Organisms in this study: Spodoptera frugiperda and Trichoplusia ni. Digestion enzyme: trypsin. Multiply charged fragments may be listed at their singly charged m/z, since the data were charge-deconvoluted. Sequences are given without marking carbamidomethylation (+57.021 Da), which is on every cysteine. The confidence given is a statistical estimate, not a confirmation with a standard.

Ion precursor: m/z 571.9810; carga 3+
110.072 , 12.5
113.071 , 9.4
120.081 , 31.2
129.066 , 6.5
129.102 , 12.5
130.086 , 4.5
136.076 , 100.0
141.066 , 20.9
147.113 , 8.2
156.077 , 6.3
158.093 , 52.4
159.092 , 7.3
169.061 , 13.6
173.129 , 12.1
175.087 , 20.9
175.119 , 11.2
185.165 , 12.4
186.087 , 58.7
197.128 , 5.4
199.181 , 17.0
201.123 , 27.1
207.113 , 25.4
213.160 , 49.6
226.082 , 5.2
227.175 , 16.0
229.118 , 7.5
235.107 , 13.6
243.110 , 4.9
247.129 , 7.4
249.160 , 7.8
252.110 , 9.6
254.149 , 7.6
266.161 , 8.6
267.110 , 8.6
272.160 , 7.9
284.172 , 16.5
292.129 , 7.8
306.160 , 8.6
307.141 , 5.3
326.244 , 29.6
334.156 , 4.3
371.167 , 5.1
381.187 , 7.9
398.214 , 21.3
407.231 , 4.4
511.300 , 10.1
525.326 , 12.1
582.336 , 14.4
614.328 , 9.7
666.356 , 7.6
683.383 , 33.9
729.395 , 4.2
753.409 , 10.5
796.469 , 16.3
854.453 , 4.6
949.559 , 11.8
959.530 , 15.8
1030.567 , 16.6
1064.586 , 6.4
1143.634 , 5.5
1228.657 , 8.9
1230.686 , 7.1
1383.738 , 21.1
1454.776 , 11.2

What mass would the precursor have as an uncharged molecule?
Applying (m/z − 1.00728) × 3 yields 1712.921 Da.

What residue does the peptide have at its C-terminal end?
It is lysine (K).

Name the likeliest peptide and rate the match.
NAGQISLAYLTAINHK (almost certain)

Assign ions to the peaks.
imm. H 110.072
internal-AG 129.066
y1-H2O 129.102
y1-NH3 130.086
imm. Y 136.076
y1 147.113
a2 158.093
b2-NH3 169.061
internal-IS-CO 173.129
b2 186.087
internal-IS 201.123
internal-AY-CO 207.113
b3-NH3 226.082
internal-AY 235.107
b3 243.110
internal-NH 252.110
internal-SLA-H2O 254.149
y2-H2O 266.161
internal-SLA 272.160
y2 284.172
b4 371.167
y3-NH3 381.187
y3 398.214
y4 511.300
y5 582.336
b7-H2O 666.356
y6 683.383
y7 796.469
y8 959.530
y9 1030.567
y11 1230.686

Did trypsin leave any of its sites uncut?
No site was missed.